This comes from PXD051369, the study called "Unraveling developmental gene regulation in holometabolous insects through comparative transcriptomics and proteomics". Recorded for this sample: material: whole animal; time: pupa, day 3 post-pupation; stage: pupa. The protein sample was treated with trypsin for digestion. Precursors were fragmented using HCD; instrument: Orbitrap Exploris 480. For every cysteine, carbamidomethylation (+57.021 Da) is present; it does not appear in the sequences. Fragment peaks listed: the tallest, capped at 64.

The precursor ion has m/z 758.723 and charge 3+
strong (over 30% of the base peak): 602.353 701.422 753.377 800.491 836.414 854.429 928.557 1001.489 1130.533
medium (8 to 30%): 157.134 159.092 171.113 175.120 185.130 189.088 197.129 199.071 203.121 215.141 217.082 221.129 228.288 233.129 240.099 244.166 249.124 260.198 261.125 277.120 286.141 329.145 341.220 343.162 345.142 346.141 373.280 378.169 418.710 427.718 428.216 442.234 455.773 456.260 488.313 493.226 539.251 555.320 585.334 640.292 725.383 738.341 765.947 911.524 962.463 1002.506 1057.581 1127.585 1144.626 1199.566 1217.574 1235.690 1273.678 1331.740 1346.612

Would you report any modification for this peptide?
No, there is none to report.

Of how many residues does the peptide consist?
A total of 19 residues.

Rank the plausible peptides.
  KGFCFITFESEQVVNDLLK [0.99]

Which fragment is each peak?
701.422 y6; 800.491 y7; 854.429 b7; 602.353 y5; 753.377 b6; 928.557 y8; 1001.489 b8; 836.414 b7-H2O; 1130.533 b9; 911.524 y8-NH3; 260.198 y2; 249.124 int TF; 217.082 int ES; 1144.626 y10; 221.129 int TF-CO; 640.292 b5; 329.145 int VND; 1199.566 b10-H2O; 199.071 int ES-H2O; 277.120 int FE; 343.162 int NDL; 488.313 y4; 373.280 y3; 189.088 int ES-CO; 345.142 int SEQ; 1217.574 b10; 1346.612 b11; 456.260 y8-NH3++; 725.383 a6; 418.710 b7-H2O++; 442.234 int VNDL; 493.226 b4; 215.141 int IT; 455.773 y8-H2O++; 428.216 int VVND; 585.334 y5-NH3; 1057.581 y9; 378.169 int TFE; 427.718 b7++; 1273.678 y11; 1127.585 y10-NH3; 197.129 int IT-H2O

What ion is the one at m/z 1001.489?
m/z 1001.489 is assigned as b8, that is, the first 8 residues (KGFCFITF), charge 1+.